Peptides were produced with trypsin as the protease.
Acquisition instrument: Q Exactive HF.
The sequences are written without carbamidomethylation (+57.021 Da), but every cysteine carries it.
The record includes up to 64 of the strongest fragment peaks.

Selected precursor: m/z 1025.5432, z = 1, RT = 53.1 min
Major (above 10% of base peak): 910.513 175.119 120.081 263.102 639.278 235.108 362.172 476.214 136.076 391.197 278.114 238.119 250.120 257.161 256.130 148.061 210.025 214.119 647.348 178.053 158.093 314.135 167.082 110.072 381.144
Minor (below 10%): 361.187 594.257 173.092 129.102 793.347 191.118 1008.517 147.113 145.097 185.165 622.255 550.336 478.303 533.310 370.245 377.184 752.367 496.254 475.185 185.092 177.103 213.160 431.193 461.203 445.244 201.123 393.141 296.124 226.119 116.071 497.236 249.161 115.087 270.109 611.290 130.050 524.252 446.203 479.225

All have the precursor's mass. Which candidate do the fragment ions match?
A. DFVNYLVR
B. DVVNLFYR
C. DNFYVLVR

Answer A: DFVNYLVR.

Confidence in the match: 99%
Fragment assignments:
ion	m/z
y1	175.119
y4	550.336
y7	910.513
b2	263.102
b3	362.172
b4	476.214
b5	639.278
b6	752.367
y4-NH3	533.310
y5-NH3	647.348
b5-NH3	622.255
a2	235.108
prec-NH3	1008.517
int(LV-CO)	185.165
int(LV)	213.160
int(VN)	214.119
int(NY-CO)	250.120
int(NY)	278.114
int(FVN)	361.187
int(VNY)	377.184
int(NYL)	391.197
int(FVNY)	524.252
immonium F	120.081
immonium Y	136.076